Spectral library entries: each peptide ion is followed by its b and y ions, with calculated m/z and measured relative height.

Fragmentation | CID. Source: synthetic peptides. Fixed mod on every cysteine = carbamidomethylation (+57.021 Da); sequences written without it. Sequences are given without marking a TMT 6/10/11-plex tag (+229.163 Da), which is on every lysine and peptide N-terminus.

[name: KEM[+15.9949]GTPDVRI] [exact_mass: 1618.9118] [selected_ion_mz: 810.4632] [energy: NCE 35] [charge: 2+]
      m/e    height     label
   288.20        20        y2
   387.27       999        y3
   587.43        50        b1
   599.35        40        y5
   617.33        10    b7(2+)
   700.40        30        y6
   716.47        80        b2
   744.92       130    b9(2+)
   904.46        40        y8
  1021.58        40        b5
  1033.50        10        y9
  1233.65       969        b7
  1332.72        20        b8

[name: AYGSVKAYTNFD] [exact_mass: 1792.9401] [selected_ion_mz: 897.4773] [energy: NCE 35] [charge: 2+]
      m/e    height     label
   301.21        70        b1
   464.27        60        b2
   521.29        60        b3
   532.83       220    b6(2+)
   568.35       170    b7(2+)
   608.32       100        b4
   649.88       350    b8(2+)
   659.27        10        y5
   700.40       270    b9(2+)
   707.39       110        b5
   730.30        10        y6
   747.38        20   y11(2+)
   757.42       999   b10(2+)
   830.96       589   b11(2+)
  1064.65        90        b6
  1087.56       110        y7
  1135.69        70        b7
  1186.63        50        y8
  1273.66        40        y9
  1298.75        50        b8
  1330.68       120       y10
  1399.80        20        b9
  1493.75       140       y11

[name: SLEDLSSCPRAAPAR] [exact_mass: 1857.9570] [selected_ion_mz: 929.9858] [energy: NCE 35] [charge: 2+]
      m/e    height     label
   317.20        69        b1
   343.21        69        y3
   430.29        69        b2
   485.28        69        y5
   559.33       172        b3
   593.31       551   y11(2+)
   641.38        34        y6
   650.82       207   y12(2+)
   674.36       999        b4
   715.35       103   y13(2+)
   723.37        34   b11(2+)
   738.44        69        y7
   758.89        34   b12(2+)
   771.89        69   y14(2+)
   787.44        69        b5
   807.41        34   b13(2+)
   842.93       207   b14(2+)
   874.47       138        b6
   898.47       930        y8
   961.50        34        b7
   985.50       138        y9
  1185.62       758       y11
  1300.64       103       y12
  1374.69        69       b10
  1429.69        34       y13
  1516.76        69       b12
  1684.85       207       b14

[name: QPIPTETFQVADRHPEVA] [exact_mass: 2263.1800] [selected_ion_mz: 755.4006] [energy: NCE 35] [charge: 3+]
      m/e    height     label
   354.69        36    y6(2+)
   358.23        83        b1
   415.22       107        y4
   447.73        12    y8(2+)
   455.28        24        b2
   497.26        24    y9(2+)
   552.28        24        y5
   561.29        24   y10(2+)
   568.37       250        b3
   634.82        59   y11(2+)
   665.42        36        b4
   685.35       167   y12(2+)
   708.38       178        y6
   766.47        36        b5
   800.39        24   y14(2+)
   823.41        83        y7
   848.92        83   y15(2+)
   856.96       155   b13(2+)
   894.44       178        y8
   895.51       202        b6
   905.46        36   y16(2+)
   925.49       999   b14(2+)
   953.99       167   y17(2+)
   974.02        24   b15(2+)
   993.51        83        y9
   996.56       107        b7
  1038.54        36   b16(2+)
  1121.57        36       y10
  1143.62        48        b8
  1271.68        24        b9
  1556.82        36       b12